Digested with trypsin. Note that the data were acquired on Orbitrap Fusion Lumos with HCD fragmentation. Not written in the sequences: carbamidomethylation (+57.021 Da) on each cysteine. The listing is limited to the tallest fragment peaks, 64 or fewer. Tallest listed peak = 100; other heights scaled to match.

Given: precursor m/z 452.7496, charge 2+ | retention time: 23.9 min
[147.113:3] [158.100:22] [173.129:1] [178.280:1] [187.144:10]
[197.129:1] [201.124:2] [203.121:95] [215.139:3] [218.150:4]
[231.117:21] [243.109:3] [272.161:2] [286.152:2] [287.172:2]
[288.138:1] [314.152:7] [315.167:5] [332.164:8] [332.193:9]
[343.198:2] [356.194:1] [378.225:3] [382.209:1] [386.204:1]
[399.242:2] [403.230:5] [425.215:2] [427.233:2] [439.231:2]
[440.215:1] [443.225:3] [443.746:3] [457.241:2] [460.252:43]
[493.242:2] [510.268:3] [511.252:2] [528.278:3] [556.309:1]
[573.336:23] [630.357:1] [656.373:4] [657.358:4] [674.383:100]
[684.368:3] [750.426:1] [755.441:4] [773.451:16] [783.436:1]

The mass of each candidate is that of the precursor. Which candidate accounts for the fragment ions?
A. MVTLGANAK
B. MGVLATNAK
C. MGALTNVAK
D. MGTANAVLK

Candidate A: MVTLGANAK.

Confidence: confident
Annotation: y1+ at 147.113; internal TL-CO at 187.144; internal TL-H2O at 197.129; y2-NH3+ at 201.124; a2+ at 203.121; internal TL at 215.139; y2+ at 218.150; b2+ at 231.117; internal GAN at 243.109; internal TLG at 272.161; y6++ at 287.172; b3-H2O+ at 314.152; y3-NH3+ at 315.167; b3+ at 332.164; y3+ at 332.193; internal TLGA at 343.198; internal LGAN at 356.194; y8-H2O++ at 378.225; y4-NH3+ at 386.204; y4+ at 403.230; b4-H2O+ at 427.233; y5-NH3+ at 443.225; precursor-H2O++ at 443.746; y5+ at 460.252; y6-NH3+ at 556.309; y6+ at 573.336; y7-H2O+ at 656.373; y7-NH3+ at 657.358; y7+ at 674.383; y8-H2O+ at 755.441; y8+ at 773.451